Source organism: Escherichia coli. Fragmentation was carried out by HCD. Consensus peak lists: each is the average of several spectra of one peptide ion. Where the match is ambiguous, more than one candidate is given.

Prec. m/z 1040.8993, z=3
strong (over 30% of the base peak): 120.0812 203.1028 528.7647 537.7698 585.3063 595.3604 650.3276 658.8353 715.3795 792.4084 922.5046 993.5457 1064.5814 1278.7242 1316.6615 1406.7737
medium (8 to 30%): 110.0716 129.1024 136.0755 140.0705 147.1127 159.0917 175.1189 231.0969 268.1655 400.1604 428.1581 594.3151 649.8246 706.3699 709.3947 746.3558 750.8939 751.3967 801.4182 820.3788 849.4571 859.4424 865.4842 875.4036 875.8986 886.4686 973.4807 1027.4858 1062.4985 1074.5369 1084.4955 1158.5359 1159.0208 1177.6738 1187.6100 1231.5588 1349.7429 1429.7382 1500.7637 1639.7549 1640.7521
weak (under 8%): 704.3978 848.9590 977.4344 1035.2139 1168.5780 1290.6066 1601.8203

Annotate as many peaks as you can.
m/z 147.1127: y1+
m/z 595.3604: y5+
m/z 709.3947: y6+
m/z 865.4842: y8+
m/z 922.5046: y9+
m/z 993.5457: y10+
m/z 1064.5814: y11+
m/z 1177.6738: y12+
m/z 1278.7242: y13+
m/z 1349.7429: y14+
m/z 1406.7737: y15+
m/z 746.3558: b6+
m/z 859.4424: b7+
m/z 973.4807: b8+
m/z 1074.5369: b9+
m/z 537.7698: b9++
m/z 1187.6100: b10+
m/z 594.3151: b10++
m/z 1316.6615: b11+
m/z 658.8353: b11++
m/z 1429.7382: b12+
m/z 715.3795: b12++
m/z 1500.7637: b13+
m/z 750.8939: b13++
m/z 1601.8203: b14+
m/z 801.4182: b14++
m/z 886.4686: b16++
m/z 129.1024: y1-H2O+
m/z 528.7647: b9-H2O++
m/z 585.3063: b10-H2O++
m/z 649.8246: b11-H2O++
m/z 650.3276: b11-NH3++
m/z 706.3699: b12-H2O++
m/z 792.4084: b14-H2O++
m/z 848.9590: b15-H2O++
m/z 849.4571: b15-NH3++
m/z 1035.2139: precursor-NH3+++
m/z 110.0716: imm. H
m/z 751.3967: b13++ M+1

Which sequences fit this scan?
RQC(cam)STLLNTIELATLGATLAAGGVNPLTHK
Confidence in the match: near certain
Not ruled out: none

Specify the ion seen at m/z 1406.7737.
m/z 1406.7737 = y15+; the last 15 residues (GATLAAGGVNPLTHK), charge 1+.

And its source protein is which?
Glutaminase 1 (glsA1, P77454), residues 194 to 223.

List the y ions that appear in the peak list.
y1, y5, y6, y8, y9, y10, y11, y12, y13, y14 and y15.